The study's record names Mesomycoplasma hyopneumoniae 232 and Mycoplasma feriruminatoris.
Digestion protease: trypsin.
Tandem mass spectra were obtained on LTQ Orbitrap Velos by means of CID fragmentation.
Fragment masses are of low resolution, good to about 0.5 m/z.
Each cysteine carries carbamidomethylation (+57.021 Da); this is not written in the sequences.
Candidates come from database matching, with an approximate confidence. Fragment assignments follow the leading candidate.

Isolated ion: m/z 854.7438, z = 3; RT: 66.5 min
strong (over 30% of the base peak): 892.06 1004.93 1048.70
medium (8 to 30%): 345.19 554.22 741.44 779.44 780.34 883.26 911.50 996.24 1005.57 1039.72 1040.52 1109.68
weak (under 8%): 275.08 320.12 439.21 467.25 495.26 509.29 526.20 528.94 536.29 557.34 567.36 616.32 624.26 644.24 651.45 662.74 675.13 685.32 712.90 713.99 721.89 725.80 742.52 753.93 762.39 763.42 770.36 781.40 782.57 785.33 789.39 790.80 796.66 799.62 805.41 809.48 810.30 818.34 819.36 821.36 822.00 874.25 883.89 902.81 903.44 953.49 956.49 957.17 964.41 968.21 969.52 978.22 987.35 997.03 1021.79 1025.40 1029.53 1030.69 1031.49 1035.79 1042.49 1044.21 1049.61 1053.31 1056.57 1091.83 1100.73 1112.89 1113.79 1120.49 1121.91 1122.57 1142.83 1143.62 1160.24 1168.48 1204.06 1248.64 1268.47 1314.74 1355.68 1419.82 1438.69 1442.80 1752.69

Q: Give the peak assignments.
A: 320.12 [b3]; 345.19 [y3]; 467.25 [b4]; 526.20 [a5]; 554.22 [b5]; 557.34 [y5]; 721.89 [y14^2]; 741.44 [y7]; 742.52 [y7 13C]; 753.93 [b14^2]; 762.39 [b7-H2O]; 763.42 [b7-H2O 13C]; 770.36 [y15-H2O^2]; 779.44 [y15^2]; 780.34 [b7]; 781.40 [b7 13C]; 883.26 [y17-H2O^2 or y17-NH3^2]; 892.06 [y17^2]; 911.50 [b17^2]; 969.52 [y9]; 987.35 [b9-H2O]; 996.24 [y19-H2O^2]; 1004.93 [y19^2]; 1039.72 [y20-H2O^2]; 1048.70 [y20^2]; 1056.57 [y10]; 1109.68 [b21^2]; 1120.49 [b10]; 1160.24 [b22^2]; 1248.64 [b11]; 1314.74 [y13]

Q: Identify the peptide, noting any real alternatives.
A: {"GVYFSPEPQDQGNSSNNPSVITPK": 0.99}

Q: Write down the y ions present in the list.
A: y3, y5, y7, y9, y10, y13, y14, y15, y17, y19 and y20.

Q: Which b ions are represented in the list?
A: b3, b4, b5, b7, b10, b11, b14, b17, b21 and b22.

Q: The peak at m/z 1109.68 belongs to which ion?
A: That peak, m/z 1109.68, is b21^2: the first 21 residues (GVYFSPEPQDQGNSSNNPSVI), charge 2+.